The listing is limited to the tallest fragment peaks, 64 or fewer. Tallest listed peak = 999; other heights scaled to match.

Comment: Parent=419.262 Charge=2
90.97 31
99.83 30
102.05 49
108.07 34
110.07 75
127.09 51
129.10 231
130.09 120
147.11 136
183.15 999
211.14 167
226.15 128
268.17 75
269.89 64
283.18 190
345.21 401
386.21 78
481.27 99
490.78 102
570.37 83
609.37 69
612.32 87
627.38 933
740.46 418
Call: PIGPKPTK
Certainty: firm, 99%
Modifications: none
Elemental formula: C39H68N10O10
Calculated monoisotopic mass: 836.5120 Da
Intensity explained: 83%
Backbone bonds with an ion: 5 of 7
From protein: Monocarboxylate transporter 1 (SLC16A1, P53985)
Position in protein: 197-204
Measured neutral mass: 836.509 Da
Order taken from the database: P4-K5, P6-T7
Peak assignments:
m/z 129.10: y1-H2O
m/z 130.09: y1-NH3
m/z 147.11: y1
m/z 183.15: a2
m/z 211.14: b2
m/z 226.15: int PK
m/z 268.17: b3
m/z 283.18: int GPK
m/z 345.21: y3
m/z 609.37: y6-H2O
m/z 627.38: y6
m/z 740.46: y7

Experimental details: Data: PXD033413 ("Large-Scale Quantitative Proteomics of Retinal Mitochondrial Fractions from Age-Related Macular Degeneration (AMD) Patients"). Derived from Homo sapiens. Sample details: material: retinal pigment epithelium, organelle-enriched fraction; clinical group: no AMD (Minnesota Grading System stage 1). Proteolytic enzyme: trypsin. The peptides were measured on Orbitrap Fusion Lumos.